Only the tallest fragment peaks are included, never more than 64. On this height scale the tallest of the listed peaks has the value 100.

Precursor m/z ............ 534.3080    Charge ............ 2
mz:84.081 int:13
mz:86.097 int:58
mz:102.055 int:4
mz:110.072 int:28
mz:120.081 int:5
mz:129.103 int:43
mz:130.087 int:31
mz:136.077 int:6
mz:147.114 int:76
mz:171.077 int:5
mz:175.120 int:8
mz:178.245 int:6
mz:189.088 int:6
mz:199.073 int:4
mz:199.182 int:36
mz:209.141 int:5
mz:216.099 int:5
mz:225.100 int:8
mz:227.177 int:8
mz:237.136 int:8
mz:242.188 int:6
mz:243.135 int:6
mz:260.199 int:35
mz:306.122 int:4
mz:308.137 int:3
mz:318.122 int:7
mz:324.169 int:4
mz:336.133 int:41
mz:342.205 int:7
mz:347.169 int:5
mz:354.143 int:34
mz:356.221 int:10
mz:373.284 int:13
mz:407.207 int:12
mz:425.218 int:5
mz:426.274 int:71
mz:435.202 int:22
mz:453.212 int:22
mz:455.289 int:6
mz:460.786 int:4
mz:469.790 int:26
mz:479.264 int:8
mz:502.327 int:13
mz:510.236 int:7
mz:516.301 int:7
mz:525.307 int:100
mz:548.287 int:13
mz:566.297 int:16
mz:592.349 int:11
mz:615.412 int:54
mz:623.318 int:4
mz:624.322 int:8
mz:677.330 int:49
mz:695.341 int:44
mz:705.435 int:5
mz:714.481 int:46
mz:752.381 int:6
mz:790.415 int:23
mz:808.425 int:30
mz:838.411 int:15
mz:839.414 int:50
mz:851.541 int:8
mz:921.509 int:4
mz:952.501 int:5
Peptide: ESHVLEILK, probability 0.99
Modifications: none
Theoretical neutral mass: 1066.6023 Da
Error: -0.8 ppm
Matched intensity: 82%
Bonds covered: 8 of 8
Neutral mass: 1066.601 Da
Order not fixed by the main ion series: none
Interpreted peaks:
  525.31 prec-H2O++
  147.11 y(1)
  426.27 y(7)++
  86.10 Imm-L/I
  615.41 y(5)
  677.33 b(6)-H2O
  714.48 y(6)
  695.34 b(6)
  129.10 y(1)-H2O
  336.13 b(3)-H2O
  260.20 y(2)
  354.14 b(3)
  130.09 y(1)-NH3
  808.43 b(7)
  110.07 Imm-H
  469.79 y(8)++
  790.42 b(7)-H2O
  453.21 b(4)
  435.20 b(4)-H2O
  566.30 b(5)
  502.33 y(4)
  548.29 b(5)-H2O
  84.08 Imm-K-NH3
  373.28 y(3)
  356.22 internal-LEI
  237.14 internal-HV
  851.54 y(7)
  479.26 internal-HVLE
  225.10 internal-SH
  342.21 internal-VLE
  243.14 internal-LE
  455.29 internal-VLEI
  242.19 y(2)-H2O
  189.09 a(2)
  425.22 a(4)
  209.14 internal-HV-CO
  324.17 internal-SHV
  199.07 b(2)-H2O
  921.51 b(8)
  460.79 y(8)-H2O++
  102.06 a(1)
Looks chimeric with: LISQLYGDR/2 at m/z 532.79, with y(1) 175.12, b(2) 227.18, y(3) 347.17, y(4) 510.24, y(5) 623.32, y(7) 838.41

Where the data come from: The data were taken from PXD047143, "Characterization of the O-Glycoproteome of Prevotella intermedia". Taxon: Prevotella intermedia ATCC 25611 = DSM 20706. Sample conditions: strain: ATCC 25611. Proteolysis was carried out with trypsin. Instrument | Orbitrap Fusion Lumos.